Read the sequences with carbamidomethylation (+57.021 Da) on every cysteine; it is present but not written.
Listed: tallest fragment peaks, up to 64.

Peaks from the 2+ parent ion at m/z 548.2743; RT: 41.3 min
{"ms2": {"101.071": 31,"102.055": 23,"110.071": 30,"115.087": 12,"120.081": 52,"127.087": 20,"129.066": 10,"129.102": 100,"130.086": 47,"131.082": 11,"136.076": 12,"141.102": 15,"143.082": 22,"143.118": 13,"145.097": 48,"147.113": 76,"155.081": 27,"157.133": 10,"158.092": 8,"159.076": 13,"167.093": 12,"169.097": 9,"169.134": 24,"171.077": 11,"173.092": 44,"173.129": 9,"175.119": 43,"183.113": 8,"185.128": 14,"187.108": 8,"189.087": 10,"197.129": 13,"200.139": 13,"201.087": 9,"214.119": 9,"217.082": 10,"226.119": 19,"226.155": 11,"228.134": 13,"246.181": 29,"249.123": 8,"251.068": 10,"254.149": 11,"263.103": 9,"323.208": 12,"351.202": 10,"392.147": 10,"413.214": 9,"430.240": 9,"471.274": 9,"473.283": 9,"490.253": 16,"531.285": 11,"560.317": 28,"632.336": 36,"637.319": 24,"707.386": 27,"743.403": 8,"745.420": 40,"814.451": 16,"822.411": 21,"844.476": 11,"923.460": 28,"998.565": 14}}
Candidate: TATDFSAQVR (confidence 99%)
Mass error: -1.4 ppm
Explained intensity: 29%
Bonds covered: 6 of 9
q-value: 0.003
From protein: Uncharacterized protein (D9Q98_006166, A0A9D4Z0M0)
Position in protein: 35-44
Residues the ladder does not order: T1-A2, A7-V9
Peaks accounted for: Q immonium at 101.07; F immonium at 120.08; a(2) at 145.10; b(2)-H2O at 155.08; y(1)-NH3 at 158.09; b(2) at 173.09; y(1) at 175.12; y(4) at 473.28; y(5) at 560.32; y(6) at 707.39; y(7) at 822.41; y(8) at 923.46

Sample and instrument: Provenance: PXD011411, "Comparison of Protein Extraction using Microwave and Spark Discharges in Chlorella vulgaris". Sample species: Chlorella vulgaris. Sample conditions: material: whole cells; treatment: spark discharge; extract: pellet; time: directly processed. Digestion enzyme: trypsin. MS instrument: Q Exactive | fragmentation: HCD.